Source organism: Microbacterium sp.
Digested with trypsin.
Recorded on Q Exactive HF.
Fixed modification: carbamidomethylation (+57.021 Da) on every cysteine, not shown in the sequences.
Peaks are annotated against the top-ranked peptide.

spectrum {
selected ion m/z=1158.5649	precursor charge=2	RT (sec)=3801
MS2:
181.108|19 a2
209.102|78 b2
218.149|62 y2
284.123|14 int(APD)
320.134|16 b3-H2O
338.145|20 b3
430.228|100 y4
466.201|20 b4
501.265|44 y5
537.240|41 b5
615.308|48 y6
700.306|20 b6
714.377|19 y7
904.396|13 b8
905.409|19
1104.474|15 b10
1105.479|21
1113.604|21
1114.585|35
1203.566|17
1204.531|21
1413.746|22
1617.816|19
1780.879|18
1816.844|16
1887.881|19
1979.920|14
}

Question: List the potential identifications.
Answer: HAEQAYGFAEVGQTIVNAPDAK (99%)